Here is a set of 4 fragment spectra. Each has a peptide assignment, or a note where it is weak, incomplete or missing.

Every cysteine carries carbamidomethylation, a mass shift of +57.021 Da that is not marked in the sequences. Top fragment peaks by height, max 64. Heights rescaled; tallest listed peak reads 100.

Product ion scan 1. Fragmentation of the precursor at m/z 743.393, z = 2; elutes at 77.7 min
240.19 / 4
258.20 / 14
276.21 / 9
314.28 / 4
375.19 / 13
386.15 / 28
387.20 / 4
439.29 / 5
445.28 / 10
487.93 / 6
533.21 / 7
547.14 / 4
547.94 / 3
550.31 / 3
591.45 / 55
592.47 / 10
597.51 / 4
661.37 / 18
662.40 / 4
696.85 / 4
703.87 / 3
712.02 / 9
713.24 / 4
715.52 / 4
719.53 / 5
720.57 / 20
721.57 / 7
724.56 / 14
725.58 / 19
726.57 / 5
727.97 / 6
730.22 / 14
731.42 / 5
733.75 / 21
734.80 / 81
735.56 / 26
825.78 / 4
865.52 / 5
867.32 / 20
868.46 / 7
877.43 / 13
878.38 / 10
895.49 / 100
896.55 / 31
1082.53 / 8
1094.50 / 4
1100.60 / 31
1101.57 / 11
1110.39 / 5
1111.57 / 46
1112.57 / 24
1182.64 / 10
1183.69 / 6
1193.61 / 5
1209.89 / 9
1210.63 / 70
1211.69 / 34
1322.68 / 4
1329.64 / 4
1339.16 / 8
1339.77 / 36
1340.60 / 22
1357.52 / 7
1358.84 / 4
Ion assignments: none
Assignment: unassigned

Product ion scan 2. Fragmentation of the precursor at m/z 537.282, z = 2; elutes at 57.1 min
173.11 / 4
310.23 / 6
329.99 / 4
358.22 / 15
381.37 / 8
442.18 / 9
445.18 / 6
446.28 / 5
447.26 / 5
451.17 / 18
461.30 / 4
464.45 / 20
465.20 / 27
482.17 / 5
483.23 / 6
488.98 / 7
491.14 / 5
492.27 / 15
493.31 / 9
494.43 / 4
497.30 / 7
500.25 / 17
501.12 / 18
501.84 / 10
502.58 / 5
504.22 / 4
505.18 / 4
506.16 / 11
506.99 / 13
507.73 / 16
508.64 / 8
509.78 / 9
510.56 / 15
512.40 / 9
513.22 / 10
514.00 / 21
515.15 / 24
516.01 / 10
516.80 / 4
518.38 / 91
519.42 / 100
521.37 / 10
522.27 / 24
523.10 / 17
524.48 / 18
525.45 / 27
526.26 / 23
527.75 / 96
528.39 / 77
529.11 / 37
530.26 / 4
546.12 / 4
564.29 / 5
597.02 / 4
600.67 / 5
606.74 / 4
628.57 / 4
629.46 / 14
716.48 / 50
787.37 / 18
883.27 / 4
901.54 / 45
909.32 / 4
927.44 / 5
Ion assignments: none
Assignment: unknown

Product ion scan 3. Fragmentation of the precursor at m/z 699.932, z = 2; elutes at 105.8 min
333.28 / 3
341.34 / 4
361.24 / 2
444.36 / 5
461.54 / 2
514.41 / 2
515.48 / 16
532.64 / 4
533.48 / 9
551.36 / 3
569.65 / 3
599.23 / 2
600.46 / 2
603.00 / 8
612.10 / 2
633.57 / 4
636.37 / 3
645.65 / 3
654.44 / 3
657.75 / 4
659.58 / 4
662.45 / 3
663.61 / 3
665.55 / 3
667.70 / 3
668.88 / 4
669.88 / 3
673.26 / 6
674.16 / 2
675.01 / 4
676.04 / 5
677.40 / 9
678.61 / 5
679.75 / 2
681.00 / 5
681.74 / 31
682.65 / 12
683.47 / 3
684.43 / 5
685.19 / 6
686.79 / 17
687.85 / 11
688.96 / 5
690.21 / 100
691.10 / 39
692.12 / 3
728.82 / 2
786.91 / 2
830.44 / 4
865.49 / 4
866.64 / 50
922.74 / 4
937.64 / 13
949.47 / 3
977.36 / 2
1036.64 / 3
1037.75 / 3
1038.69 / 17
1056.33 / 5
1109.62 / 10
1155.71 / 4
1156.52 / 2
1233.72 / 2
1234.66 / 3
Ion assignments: none
Assignment: not identified

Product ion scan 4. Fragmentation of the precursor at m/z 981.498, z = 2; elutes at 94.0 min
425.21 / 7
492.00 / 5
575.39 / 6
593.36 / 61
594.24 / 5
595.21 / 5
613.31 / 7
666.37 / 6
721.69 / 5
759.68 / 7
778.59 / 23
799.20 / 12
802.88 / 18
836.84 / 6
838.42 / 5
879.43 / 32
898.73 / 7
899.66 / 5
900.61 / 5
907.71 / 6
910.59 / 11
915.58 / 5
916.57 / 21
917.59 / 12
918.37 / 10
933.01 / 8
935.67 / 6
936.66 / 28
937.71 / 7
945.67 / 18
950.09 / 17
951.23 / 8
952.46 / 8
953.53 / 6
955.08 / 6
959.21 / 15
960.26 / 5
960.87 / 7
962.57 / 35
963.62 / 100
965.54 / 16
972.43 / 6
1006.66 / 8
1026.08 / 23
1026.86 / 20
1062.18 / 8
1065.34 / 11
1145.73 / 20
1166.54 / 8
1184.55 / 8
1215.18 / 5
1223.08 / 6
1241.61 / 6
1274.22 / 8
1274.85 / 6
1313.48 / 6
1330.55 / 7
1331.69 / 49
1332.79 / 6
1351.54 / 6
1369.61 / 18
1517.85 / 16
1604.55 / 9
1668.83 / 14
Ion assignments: none
Assignment: unidentified

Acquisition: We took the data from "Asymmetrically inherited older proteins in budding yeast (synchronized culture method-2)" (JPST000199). Sample organism: Saccharomyces cerevisiae. The study seeks yeast proteins whose older copies are preferentially retained by mother cells at division, which may contribute to replicative aging. Virgin G1 cells were grown through one synchronized cycle while newly synthesized proteins were labelled with stable-isotope amino acids; mother and daughter cells were then separated and their proteomes analysed in three datasets, each fractionated. The peptides result from digestion with trypsin. Recorded on LTQ Orbitrap. Expect fragment mass errors of up to 0.5 m/z.